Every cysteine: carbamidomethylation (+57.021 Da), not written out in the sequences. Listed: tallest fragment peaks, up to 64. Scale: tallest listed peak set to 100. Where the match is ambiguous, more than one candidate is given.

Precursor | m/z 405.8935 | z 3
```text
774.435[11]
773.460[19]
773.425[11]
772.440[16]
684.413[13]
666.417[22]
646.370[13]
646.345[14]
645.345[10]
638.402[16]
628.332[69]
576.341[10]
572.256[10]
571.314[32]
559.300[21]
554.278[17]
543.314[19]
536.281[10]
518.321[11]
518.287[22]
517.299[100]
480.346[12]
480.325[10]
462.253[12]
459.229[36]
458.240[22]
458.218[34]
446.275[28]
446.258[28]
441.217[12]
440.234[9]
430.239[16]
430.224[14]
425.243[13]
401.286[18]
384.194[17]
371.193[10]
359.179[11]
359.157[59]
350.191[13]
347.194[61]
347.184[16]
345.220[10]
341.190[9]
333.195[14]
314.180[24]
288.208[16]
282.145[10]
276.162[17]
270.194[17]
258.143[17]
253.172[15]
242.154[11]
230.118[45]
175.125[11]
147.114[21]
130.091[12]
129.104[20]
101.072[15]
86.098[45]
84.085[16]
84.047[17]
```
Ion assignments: 147.11 = y1 +K, 347.19 = y3 +AE, 446.26 = y4 +V, 517.30 = y5 +A, 645.35 = y6 +Q, 230.12 = b2 +TQ, 359.16 = b3 +E, 458.22 = b4 +V, 571.31 = b5 +L, 129.10 = y1-H2O, 258.14 = y2-H2O, 628.33 = y6-NH3, 314.18 = y6-H2O++, 554.28 = b5-NH3, 543.31 = a5, 371.19 = int(AVAE), 86.10 = Imm-L/I, 101.07 = Imm-Q
Putative IDs: {"TQEVLQAVAEK": "99%"}
Formula: C52H90N14O19 | Calculated mass: 1214.6507 Da | Explained intensity: 49% | Cleavages seen: 8 of 10 | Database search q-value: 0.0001 | Protein: A-kinase anchor protein 12 (AKAP12, Q02952) | Residues: 1039-1049 | Taxon: Homo sapiens

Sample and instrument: The sample was taken from Homo sapiens. The proteins underwent trypsin digestion. Analysis was carried out on TripleTOF 5600.